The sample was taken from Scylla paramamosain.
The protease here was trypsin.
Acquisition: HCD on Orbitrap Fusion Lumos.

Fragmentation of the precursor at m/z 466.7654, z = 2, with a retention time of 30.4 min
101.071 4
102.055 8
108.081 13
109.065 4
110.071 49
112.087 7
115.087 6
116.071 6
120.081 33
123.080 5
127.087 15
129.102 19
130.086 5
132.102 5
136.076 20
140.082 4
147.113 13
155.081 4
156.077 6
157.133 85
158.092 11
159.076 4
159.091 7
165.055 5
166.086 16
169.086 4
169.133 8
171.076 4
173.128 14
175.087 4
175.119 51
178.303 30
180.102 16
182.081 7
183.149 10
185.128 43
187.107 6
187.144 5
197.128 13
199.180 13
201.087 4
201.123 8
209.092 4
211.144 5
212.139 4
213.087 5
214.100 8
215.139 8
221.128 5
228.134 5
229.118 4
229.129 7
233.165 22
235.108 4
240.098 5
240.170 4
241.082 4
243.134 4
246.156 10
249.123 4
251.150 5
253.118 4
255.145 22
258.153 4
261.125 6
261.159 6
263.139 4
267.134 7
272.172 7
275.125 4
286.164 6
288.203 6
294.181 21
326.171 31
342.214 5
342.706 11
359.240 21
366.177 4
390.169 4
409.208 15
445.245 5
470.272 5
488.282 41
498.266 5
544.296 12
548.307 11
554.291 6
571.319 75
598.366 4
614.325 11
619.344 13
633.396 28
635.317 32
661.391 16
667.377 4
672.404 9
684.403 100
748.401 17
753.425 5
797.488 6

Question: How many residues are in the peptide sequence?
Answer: Residue count: 8.

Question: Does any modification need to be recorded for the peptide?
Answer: Yes. To be listed: oxidation on M4.

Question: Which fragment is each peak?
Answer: E immonium (102.055), R-NH3 immonium (112.087), a2 (157.133), y1-NH3 (158.092), y1 (175.119), b2 (185.128), y2-NH3 (229.129), y2 (246.156), y3-NH3 (342.214), y3 (359.240), internal LM(ox)E (390.169), b4 (445.245), y4-H2O (470.272), y4 (488.282), y5-CH4SO (571.319), y5 (635.317), y6-CH4SO (684.403), y6 (748.401), y7-CH4SO (797.488)

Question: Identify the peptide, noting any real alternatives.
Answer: ALLM(ox)ELAR - 99%

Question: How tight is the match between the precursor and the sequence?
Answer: theoretical_mz=466.7653; error=+0.2 ppm.

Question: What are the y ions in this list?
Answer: y1, y2, y3, y4, y5 and y6.

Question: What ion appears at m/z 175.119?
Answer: That's y1 at m/z 175.119, in other words the last residue (R), charge 1+.

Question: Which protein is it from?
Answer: Discoidal lipoprotein and beta-glucan binding protein (A0A7T1ND56), residues 746 to 753 (other genes whose proteins hold it: 1).